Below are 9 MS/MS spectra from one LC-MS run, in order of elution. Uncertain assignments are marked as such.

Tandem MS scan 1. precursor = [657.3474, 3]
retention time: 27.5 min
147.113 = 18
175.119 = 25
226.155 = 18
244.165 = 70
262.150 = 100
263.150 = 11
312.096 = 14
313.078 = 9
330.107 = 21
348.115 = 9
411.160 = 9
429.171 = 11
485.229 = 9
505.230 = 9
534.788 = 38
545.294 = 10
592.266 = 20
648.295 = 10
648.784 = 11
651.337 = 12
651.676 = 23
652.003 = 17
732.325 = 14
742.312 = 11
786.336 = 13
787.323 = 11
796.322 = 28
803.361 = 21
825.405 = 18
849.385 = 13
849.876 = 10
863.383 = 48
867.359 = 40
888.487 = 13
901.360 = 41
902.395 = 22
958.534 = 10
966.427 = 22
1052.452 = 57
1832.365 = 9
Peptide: KGTESHLSELNTKLQER (90%)
Modified residues: none | Elemental formula: C82H140N26O30 | Explained intensity: 10% | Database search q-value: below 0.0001 | Residues whose order the peaks leave open: K1-E9, N11-K13, L14-E16
Assignments: y1 (175.119), precursor-NH3+++ (651.676), y7 (888.487), precursor-H2O+++ (651.337), y4 (545.294), b9++ (485.229)

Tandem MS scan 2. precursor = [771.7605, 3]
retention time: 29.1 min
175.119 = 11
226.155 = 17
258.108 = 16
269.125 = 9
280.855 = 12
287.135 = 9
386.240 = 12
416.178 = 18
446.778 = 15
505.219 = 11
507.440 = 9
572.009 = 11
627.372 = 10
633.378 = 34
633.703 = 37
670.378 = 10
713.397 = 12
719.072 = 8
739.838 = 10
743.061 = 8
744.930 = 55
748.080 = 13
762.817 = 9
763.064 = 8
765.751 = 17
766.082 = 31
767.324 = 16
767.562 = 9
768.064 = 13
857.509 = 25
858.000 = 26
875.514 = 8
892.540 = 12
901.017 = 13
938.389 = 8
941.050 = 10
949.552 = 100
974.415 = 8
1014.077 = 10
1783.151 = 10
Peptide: ASQEPSPKPGTEVIPAAPRKPR (90%)
Modified residues: none | Elemental formula: C101H169N31O31 | Explained intensity: 57% | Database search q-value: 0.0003 | Residues whose order the peaks leave open: P7-K8, P9-I14, P15-P21
Assignments: y18++ (949.552), y14++ (744.930), precursor-NH3+++ (766.082), y16++ (857.509), b4 (416.178), precursor-H2O+++ (765.751), int. PK (226.155), int. QE (258.108), y8++ (446.778), y21+++ (748.080), y17++ (901.017), y8 (892.540), y1 (175.119), y19++ (1014.077), b3-H2O (269.125), b3 (287.135), y8-NH3 (875.514), y20+++ (719.072)

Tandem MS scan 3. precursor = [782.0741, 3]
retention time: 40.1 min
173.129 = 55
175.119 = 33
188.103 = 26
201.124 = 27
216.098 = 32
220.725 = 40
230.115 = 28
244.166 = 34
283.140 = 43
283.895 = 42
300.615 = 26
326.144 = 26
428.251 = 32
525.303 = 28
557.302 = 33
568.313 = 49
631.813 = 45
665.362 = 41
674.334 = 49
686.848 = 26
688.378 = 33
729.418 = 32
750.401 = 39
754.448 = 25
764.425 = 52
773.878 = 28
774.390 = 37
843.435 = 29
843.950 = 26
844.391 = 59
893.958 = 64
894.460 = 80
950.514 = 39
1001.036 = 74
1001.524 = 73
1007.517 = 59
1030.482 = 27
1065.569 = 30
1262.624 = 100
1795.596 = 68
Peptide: NTQTLTADVKDNEIIEQQRK (90%)
Modified residues: none | Elemental formula: C97H166N30O37 | Explained intensity: 26% | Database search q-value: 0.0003 | Residues whose order the peaks leave open: N1-T2, A7-D8, V9-I15, E16-K20
Assignments: y15++ iso1 (894.460), y17++ (1001.036), y15++ (893.958), y16++ (950.514), y12++ (750.401), y5 (688.378), b2 (216.098), y14++ (843.435), b3-H2O (326.144), a2 (188.103)

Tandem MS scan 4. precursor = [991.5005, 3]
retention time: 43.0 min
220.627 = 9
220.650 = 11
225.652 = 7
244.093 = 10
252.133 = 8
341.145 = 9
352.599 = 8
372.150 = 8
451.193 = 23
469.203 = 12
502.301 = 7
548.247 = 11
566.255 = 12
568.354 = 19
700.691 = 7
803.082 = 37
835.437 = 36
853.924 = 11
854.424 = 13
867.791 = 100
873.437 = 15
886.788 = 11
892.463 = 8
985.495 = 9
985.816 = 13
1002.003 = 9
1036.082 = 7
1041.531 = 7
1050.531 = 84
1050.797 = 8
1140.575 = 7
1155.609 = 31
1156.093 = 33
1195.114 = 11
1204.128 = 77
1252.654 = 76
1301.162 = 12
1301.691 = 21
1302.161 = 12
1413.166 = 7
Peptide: GEGAGPPPPLPPAQPGAEGGGDRGLGDRPAPK (90%)
Modified residues: none | Elemental formula: C128H202N40O42 | Explained intensity: 59% | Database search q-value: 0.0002 | Residues whose order the peaks leave open: G1-G3, A4-G5, P9-L10, P12-Q14, P15-D27, R28-K32
Assignments: y22++ (1050.531), y25++ (1204.128), y26++ (1252.654), y24++ (1155.609), b6-H2O (451.193), y5 (568.354), b10 (873.437), y18++ iso1 (854.424), precursor-NH3+++ (985.816), y27++ (1301.162), b6 (469.203), b7 (566.255), b7-H2O (548.247), y25-H2O++ (1195.114), y18++ (853.924), b3 (244.093), y21++ (1002.003), precursor-H2O+++ (985.495), int. GPP (252.133), b5 (372.150), y22-H2O++ (1041.531), int. PPPPL (502.301)

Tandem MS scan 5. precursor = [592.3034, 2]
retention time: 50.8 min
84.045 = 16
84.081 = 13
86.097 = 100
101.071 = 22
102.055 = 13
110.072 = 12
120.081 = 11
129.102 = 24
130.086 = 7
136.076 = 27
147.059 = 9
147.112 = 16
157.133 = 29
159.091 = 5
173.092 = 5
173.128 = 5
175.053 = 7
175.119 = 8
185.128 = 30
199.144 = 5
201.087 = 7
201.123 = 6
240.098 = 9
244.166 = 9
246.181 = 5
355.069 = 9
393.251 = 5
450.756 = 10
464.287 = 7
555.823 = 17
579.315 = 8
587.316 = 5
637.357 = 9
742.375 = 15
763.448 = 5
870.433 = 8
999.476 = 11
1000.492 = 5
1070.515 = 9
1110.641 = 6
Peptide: LAEQYDAFVK (99%)
Modified residues: none | Elemental formula: C55H82N12O17 | Explained intensity: 73% | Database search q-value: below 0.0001 | Residues whose order the peaks leave open: none
Assignments: immonium L/I (86.097), b2 (185.128), a2 (157.133), immonium Y (136.076), y1-H2O (129.102), immonium Q (101.071), y1 (147.112), immonium E-H2O (84.045), y6 (742.375), immonium K-NH3 (84.081), immonium E (102.055), immonium F (120.081), y8 (999.476), y9 (1070.515), y7 (870.433), y5 (579.315), y1-NH3 (130.086), y4 (464.287), int. AE (201.087), y2 (246.181), int. AE-CO (173.092), y3 (393.251)

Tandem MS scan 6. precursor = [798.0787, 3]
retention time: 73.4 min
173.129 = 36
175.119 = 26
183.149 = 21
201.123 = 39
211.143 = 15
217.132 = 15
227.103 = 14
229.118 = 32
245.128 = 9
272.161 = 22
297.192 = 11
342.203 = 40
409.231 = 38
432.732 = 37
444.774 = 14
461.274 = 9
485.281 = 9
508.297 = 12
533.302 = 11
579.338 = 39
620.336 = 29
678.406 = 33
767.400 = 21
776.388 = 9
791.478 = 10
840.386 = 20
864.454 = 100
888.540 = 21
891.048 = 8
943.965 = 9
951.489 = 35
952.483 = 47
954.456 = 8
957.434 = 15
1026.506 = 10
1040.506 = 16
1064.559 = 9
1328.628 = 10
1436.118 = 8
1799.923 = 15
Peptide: IDIFPAKQENGDLSPFSGTSLR (90%)
Modified residues: none | Elemental formula: C106H166N28O35 | Explained intensity: 55% | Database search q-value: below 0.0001 | Residues whose order the peaks leave open: I1-D2, P5-D12, G18-L21
Assignments: y8 (864.454), y18++ (952.483), b3 (342.203), a2 (201.123), y8++ (432.732), y9 (951.489), b2 (229.118), y6 (620.336), y1 (175.119), y7 (767.400), int. FP-CO (217.132), int. PAK (297.192), y5 (533.302), b12 (1328.628), y18-NH3++ (943.965), y10 (1064.559), int. FP (245.128)
Looks chimeric with: SLAIELLDKVNNPDHSTYHDFDDDDPEPLVAVPHR/5 at m/z 797.59, with b3 (272.161), y3 (409.231), y4 (508.297), y5 (579.338), y6 (678.406), y8 (888.540)

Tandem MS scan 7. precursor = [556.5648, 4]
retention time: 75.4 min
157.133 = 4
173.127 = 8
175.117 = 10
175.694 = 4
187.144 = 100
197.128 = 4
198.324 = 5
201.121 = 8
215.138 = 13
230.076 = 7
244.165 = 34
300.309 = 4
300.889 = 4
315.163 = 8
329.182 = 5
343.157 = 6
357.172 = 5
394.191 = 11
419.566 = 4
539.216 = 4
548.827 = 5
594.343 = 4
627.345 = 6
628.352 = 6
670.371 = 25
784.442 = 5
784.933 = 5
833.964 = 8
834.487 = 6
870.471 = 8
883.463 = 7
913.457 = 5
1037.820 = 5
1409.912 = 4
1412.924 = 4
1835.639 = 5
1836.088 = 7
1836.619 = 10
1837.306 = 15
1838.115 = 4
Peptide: TIGGDLVEKVDLIDKFVHPK (90%)
Modified residues: none | Elemental formula: C102H167N25O30 | Explained intensity: 54% | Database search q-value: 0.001 | Residues whose order the peaks leave open: T1-I2, D5-V7, E8-D11, D14-H18, P19-K20
Assignments: a2 (187.144), y2 (244.165), y18+++ (670.371), b2 (215.138), y7 (870.471), int. GGD (230.076), int. IGGD (343.157), y13++ (784.442), b4 (329.182), y9++ (548.827), b2-H2O (197.128)

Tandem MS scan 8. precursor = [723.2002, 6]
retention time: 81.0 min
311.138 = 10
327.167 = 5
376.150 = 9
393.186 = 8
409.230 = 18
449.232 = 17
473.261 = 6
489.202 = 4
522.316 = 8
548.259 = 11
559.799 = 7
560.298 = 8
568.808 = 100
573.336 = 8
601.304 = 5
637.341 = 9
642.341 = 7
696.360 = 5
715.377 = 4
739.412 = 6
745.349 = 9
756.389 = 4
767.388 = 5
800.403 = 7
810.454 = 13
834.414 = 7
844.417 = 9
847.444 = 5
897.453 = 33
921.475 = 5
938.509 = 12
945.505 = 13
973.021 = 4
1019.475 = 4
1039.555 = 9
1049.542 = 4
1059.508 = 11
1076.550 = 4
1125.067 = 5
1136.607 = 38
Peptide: KQPFEDVTNPLQIMYSVSQGHRPVINEESLPYDIPHR (60%)
Assignments: y7 (897.453), y3 (409.230), y7++ (449.232), b9 (1059.508), y5 (637.341), int. PYD (376.150), b6 (745.349), b7 (844.417), y4 (522.316), y6 (800.403)

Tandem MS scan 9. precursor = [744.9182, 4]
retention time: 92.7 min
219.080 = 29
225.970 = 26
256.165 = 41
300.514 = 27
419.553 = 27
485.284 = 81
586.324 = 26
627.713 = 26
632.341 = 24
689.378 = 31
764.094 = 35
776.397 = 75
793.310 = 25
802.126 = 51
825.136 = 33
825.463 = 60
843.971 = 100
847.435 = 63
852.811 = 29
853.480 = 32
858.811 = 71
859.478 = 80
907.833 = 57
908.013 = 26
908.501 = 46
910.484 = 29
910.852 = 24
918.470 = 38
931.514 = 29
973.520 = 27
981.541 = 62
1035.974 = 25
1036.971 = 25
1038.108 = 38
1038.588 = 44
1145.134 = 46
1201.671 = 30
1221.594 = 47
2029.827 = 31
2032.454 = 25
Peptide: ALAM(+15.99)TALDVIFKPELLEGIREDFKLK (90%)
Modified residues: oxidation on M4 | Elemental formula: C137H226N32O39S | Explained intensity: 36% | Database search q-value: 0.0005 | Residues whose order the peaks leave open: A1-L2, D8-V9, P13-K26
Assignments: y14++ (843.971), y22+++ (858.811), y16++ (981.541), y21+++ iso1 (825.463), y23+++ (907.833), y19++ (1145.134), b3 (256.165), y17++ (1038.108), y21+++ (825.136), y20++ (1201.671), y24+++ (931.514), y15++ (908.013)

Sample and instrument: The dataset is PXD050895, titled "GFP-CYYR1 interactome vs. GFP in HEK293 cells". The sample was prepared from Homo sapiens. Experimental condition: strain: HEK293; material: cell lysate; extract: GFP-Trap affinity pull-down. Proteins were digested with trypsin. The fragmentation method was HCD, and the measurements were made on Q Exactive HF-X.